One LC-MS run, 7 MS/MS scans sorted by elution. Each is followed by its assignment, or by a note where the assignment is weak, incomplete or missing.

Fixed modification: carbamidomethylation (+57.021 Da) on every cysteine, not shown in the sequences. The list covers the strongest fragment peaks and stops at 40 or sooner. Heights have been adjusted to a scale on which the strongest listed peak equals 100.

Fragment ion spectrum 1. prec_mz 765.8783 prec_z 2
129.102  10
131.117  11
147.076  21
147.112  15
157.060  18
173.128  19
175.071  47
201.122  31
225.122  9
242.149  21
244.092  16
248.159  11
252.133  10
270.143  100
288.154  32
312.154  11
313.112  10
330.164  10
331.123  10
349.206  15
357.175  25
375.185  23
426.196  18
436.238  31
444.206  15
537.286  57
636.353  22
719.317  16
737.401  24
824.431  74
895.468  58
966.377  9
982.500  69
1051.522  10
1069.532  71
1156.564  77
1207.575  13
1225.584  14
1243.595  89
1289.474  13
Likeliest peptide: not identified
Measured neutral mass: 1529.742 Da

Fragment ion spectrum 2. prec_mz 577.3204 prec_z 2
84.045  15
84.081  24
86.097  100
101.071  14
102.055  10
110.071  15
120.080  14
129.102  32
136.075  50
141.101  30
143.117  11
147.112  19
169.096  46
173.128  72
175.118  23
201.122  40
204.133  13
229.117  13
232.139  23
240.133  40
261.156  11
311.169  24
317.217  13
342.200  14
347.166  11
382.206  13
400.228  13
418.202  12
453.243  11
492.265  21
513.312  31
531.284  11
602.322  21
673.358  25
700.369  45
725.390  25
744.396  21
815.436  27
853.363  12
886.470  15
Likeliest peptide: no peptide assigned
Measured neutral mass: 1152.626 Da

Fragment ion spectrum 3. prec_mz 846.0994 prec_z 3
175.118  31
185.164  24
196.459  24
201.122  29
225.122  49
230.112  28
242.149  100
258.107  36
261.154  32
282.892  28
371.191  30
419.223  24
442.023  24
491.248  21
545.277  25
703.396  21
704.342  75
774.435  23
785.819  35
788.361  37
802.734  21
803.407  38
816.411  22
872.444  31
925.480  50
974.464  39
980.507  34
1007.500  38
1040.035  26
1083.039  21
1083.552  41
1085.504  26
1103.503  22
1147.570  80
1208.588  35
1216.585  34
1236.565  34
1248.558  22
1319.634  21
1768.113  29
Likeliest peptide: no peptide assigned
Measured neutral mass: 2535.276 Da

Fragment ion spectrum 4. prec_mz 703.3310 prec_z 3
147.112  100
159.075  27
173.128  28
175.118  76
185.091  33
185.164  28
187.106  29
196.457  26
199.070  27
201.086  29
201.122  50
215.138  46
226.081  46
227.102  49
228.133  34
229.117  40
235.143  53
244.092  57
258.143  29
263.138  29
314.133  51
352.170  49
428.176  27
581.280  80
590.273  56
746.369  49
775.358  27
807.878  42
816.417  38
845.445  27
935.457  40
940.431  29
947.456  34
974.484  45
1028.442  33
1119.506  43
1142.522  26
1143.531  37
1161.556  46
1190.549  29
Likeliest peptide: not identified
Measured neutral mass: 2106.971 Da

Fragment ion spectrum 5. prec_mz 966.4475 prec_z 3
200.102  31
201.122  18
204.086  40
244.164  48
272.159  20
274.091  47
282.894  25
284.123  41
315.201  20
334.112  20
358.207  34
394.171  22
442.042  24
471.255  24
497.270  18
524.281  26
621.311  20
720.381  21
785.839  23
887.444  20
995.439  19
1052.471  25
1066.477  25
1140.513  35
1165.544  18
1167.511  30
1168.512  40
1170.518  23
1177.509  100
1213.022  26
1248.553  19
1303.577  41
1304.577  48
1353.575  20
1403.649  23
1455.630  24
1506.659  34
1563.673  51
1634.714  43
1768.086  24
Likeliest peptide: no confident match
Measured neutral mass: 2896.321 Da
A peptide near this m/z would explain some peaks: TGLQAAPADLCYAGPEDVACDVCTGRK, charge 3, m/z 965.77; its peaks: b3 272.16, b5 471.26, y5 621.31, y6 720.38, y8 995.44, y9 1066.48, y10 1165.54, y13 1506.66

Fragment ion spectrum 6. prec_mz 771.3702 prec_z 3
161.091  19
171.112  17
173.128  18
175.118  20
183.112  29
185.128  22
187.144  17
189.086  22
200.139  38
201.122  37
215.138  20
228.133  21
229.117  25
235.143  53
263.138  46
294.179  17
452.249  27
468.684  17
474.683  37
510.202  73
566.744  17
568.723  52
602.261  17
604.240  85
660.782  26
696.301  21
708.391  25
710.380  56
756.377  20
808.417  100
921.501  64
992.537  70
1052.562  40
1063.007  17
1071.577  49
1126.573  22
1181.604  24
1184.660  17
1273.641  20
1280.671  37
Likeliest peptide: no peptide assigned
Measured neutral mass: 2311.089 Da

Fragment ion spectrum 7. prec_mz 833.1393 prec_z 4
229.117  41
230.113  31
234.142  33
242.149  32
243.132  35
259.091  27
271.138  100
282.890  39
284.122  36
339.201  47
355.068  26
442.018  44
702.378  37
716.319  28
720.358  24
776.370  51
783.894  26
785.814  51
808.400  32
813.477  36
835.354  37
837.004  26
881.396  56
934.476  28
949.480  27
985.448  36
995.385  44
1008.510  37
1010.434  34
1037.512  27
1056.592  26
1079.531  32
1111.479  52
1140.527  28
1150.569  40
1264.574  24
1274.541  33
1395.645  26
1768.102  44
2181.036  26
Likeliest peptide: unassigned
Measured neutral mass: 3328.528 Da

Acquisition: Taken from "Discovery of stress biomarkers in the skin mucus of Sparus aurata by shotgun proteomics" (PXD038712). This one is from Sparus aurata. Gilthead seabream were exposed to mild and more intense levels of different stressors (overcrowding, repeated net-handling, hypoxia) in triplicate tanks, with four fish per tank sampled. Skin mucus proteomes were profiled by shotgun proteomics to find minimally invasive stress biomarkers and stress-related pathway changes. Sample conditions: material: skin mucus; treatment: hypoxia. Protein cleavage by trypsin. Note that the instrument was Q Exactive.